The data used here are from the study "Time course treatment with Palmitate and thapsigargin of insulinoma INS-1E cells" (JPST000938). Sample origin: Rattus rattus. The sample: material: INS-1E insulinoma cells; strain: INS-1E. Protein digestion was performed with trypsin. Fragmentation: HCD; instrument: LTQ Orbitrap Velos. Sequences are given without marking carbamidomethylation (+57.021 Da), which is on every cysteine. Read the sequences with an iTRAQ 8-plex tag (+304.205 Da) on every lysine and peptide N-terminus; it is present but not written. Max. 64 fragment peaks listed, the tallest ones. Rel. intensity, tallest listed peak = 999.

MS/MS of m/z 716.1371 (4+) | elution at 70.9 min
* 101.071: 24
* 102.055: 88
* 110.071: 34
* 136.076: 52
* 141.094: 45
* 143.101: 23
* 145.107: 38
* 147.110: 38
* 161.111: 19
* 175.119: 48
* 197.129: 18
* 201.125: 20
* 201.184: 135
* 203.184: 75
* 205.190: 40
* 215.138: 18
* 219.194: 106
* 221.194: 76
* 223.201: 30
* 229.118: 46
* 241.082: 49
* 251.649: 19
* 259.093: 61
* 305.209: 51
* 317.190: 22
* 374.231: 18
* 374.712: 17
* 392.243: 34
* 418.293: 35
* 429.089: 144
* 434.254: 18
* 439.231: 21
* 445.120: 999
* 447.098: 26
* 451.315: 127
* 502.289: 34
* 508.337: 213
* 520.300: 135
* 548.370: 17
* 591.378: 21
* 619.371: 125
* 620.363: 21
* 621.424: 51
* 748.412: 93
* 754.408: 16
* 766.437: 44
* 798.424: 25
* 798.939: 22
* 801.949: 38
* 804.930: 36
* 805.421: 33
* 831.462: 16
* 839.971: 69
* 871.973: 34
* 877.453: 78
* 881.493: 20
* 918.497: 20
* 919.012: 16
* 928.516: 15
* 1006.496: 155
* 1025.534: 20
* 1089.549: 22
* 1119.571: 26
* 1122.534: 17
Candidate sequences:
1. SQVEEELFSVRVQM(ox)EELGK (prob. 0.90)
Elemental formula: C110[13C]14H205N31[15N]2O41S | Calculated mass: 2860.5102 Da | Intensity explained: 37% | Backbone bonds with an ion: 12 of 18 | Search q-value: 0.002 | Neutral mass: 2860.519 Da
Assigned peaks:
508.337 y2
1006.496 b6
520.300 b2
451.315 y1
619.371 b3
748.412 b4
102.055 imm. E
877.453 b5
839.971 y12-CH4SO^2
621.424 y3
305.209 whole tag
804.930 b11^2
871.973 y12^2
392.243 b1
502.289 b2-H2O
805.421 b11^2+i
1119.571 b7
101.071 imm. Q
591.378 a3
620.363 b3+i
918.497 b13^2
919.012 b13^2+i
928.516 y13^2